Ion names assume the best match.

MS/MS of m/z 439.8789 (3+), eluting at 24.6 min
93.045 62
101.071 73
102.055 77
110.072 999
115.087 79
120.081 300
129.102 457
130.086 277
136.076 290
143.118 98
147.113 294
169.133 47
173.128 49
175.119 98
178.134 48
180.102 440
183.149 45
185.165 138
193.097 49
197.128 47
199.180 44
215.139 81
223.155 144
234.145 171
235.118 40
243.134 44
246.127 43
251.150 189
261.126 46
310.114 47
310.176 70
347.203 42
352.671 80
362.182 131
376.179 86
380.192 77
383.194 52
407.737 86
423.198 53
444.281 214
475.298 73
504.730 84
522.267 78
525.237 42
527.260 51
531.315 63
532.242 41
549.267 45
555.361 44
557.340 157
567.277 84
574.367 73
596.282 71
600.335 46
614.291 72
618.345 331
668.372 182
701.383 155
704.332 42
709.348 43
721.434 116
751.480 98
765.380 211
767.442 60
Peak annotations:
147.113	y1+
310.176	y2+
567.277	y4+
704.332	y5+
352.671	y5++
251.150	b2+
380.192	b3+
527.260	b4+
614.291	b5+
376.179	b6++
504.730	b8++
129.102	y1-H2O+
130.086	y1-NH3+
549.267	y4-H2O+
525.237	y8-H2O++
362.182	b3-H2O+
596.282	b5-H2O+
223.155	a2+
215.139	int(LE-CO)
243.134	int(LE)
101.071	immonium Q
102.055	immonium E
110.072	immonium H
120.081	immonium F
136.076	immonium Y
Interpretation: HLEFSHEQYK
ID confidence: 0.99
PTMs: none | Intensity explained: 52% | Observed mass: 1316.615 Da

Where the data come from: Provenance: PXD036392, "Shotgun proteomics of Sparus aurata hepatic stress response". Sample from Sparus aurata. The proteins were cleaved with trypsin. Data acquired on Q Exactive.